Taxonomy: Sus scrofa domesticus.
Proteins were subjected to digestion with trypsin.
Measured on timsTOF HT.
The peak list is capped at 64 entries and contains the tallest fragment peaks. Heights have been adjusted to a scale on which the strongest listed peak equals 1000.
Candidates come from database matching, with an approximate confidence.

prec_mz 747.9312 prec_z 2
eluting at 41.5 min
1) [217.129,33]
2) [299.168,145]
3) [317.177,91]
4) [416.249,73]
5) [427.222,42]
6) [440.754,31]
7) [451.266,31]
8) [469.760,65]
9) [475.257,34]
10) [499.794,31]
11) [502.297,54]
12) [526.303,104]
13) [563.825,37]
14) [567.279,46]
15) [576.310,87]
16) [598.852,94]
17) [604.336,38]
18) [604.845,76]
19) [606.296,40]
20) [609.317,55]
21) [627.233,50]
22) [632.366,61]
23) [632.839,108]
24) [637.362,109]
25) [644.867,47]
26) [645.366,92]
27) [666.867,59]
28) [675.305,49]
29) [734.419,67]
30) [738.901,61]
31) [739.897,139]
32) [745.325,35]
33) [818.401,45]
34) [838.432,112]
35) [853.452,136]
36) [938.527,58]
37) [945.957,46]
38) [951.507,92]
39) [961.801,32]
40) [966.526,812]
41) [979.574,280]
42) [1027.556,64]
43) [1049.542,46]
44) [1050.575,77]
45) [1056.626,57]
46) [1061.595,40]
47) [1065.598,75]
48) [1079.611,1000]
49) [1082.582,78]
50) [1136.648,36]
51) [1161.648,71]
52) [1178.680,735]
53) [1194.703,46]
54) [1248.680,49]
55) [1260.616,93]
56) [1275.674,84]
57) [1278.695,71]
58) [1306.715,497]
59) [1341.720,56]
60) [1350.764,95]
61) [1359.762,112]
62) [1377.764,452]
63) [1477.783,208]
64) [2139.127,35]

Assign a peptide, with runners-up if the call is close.
  KPAGPSVSELIVQAV | 0.99

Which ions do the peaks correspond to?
{"317.18": "y3", "416.25": "y4", "451.27": "b5", "637.36": "b7", "853.45": "b9", "427.22": "b9^2+", "966.53": "b10", "1079.61": "b11", "1178.68": "b12", "1306.72": "b13", "1377.76": "b14", "299.17": "y3-H2O", "1027.56": "y10-NH3", "475.26": "b10-NH3^2+", "1061.60": "b11-H2O", "1161.65": "b12-NH3", "644.87": "b13-H2O^2+", "645.37": "b13-NH3^2+", "1359.76": "b14-H2O", "938.53": "a10"}

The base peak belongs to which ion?
m/z 1079.611 is identified as b11, representing the first 11 residues (KPAGPSVSELI), charge 1+.

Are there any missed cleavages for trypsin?
Zero missed sites.